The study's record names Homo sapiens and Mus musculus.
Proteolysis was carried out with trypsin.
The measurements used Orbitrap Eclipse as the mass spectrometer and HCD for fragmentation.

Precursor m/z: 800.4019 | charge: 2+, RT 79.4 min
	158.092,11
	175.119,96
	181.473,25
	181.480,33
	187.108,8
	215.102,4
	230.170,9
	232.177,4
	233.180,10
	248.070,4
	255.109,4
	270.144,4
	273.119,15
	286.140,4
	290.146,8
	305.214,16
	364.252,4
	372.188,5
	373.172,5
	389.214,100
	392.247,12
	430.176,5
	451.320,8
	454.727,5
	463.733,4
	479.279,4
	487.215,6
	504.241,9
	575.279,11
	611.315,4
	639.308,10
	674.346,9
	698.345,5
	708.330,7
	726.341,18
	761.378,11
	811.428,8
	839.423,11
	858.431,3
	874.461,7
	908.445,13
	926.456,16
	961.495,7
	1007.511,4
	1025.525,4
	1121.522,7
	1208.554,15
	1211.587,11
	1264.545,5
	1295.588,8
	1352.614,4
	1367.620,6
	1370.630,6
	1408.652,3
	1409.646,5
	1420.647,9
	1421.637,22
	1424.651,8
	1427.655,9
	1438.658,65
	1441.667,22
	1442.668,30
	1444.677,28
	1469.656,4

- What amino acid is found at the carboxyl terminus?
  R, arginine.

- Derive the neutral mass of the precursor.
  The calculation (m/z − 1.00728) × 2 returns 1598.789 Da.

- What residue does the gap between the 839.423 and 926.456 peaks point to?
  The separation is 87.033, consistent with serine (S) at residue mass 87.032.

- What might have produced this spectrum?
  (tmtpro)-SSC(cam)SLSVADVDR
Confidence: almost certain
Not ruled out: none in contention

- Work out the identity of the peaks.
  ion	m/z
y1	175.119
y2	290.146
y3	389.214
y4	504.241
y5	575.279
y6	674.346
y7	761.378
y8	874.461
y9	961.495
y10	1121.522
y11	1208.554
b1	392.247
b2	479.279
b3	639.308
b4	726.341
b5	839.423
b6	926.456
b7	1025.525
b9	1211.587
y1-NH3	158.092
y2-NH3	273.119
y3-NH3	372.188
y4-NH3	487.215
b4-H2O	708.330
b6-H2O	908.445
b7-H2O	1007.511
a1	364.252
a3	611.315
a4	698.345
a5	811.428
int. SV	187.108
int. DV	215.102
int. SC(cam)	248.070
int. VAD	286.140
int. SVAD	373.172
intact tag	305.214

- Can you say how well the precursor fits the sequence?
  The error is -0.1 ppm, given a calculated m/z of 800.4020.

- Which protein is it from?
  Mutated in colorectal cancers (Mcc, E9PWI3, Mus musculus), residues 354 to 365.

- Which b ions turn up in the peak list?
  b1, b2, b3, b4, b5, b6, b7 and b9.

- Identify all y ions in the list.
  y1, y2, y3, y4, y5, y6, y7, y8, y9, y10 and y11.